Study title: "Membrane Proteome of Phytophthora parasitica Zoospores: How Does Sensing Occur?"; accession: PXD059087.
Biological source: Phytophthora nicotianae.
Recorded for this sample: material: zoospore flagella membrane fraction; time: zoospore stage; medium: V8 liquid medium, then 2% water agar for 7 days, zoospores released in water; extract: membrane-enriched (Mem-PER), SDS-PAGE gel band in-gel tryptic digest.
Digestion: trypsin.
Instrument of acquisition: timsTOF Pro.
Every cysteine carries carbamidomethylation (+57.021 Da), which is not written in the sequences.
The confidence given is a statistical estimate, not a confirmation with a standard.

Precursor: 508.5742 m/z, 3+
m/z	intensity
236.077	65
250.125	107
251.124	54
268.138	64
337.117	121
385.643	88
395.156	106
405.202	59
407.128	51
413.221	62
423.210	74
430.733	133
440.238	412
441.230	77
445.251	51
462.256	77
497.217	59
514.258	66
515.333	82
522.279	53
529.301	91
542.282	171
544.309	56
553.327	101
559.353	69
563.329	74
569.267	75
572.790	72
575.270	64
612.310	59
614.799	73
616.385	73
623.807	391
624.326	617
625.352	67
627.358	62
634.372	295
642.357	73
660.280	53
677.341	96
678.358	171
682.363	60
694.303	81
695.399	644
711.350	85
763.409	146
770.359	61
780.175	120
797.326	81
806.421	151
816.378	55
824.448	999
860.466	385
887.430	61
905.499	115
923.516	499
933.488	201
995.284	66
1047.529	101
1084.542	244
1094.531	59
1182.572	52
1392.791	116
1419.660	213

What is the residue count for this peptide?
Residue count: 12.

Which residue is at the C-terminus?
R, that is, arginine.

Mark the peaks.
250.125 -> a2, 423.210 -> y3-NH3, 440.238 -> y3, 462.256 -> y8++, 542.282 -> y9++, 553.327 -> y4, 614.799 -> y10-H2O++, 623.807 -> y10++, 678.358 -> y6-NH3, 695.399 -> y6, 806.421 -> y7-H2O, 824.448 -> y7, 905.499 -> y8-H2O, 923.516 -> y8

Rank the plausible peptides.
NYYCVEAAIHQR (99%)

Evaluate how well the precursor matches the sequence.
The m/z should be 508.5735 in theory, so the error is +1.4 ppm.